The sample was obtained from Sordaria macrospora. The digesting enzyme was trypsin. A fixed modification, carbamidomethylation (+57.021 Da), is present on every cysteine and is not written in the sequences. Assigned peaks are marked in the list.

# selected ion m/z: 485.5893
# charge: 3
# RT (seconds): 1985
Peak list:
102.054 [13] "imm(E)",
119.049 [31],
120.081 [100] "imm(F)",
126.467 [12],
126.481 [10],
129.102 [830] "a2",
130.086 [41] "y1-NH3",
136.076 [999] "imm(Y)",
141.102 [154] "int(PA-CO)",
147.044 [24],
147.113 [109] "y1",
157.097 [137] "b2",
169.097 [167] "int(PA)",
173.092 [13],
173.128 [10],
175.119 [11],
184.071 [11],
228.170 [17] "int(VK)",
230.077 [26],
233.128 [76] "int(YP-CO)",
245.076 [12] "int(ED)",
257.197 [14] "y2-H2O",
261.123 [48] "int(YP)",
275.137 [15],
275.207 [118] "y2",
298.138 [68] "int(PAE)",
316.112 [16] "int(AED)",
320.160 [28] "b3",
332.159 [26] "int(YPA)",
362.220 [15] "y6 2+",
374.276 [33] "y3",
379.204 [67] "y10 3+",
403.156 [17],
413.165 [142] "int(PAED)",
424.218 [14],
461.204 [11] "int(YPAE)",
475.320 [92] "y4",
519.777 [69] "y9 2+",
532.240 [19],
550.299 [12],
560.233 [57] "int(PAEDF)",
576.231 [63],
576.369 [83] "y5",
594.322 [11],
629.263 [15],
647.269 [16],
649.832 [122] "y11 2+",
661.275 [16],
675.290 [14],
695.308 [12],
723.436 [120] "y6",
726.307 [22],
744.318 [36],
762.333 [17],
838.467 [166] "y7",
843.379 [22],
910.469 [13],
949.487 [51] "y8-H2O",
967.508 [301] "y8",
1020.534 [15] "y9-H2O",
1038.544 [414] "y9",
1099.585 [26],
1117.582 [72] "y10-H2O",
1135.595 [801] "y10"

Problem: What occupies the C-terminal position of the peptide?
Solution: Lysine (K)

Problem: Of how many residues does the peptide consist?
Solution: Length: 13 residues.

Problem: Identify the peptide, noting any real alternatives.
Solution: GVYPAEDFTTVKK (confidence 99%)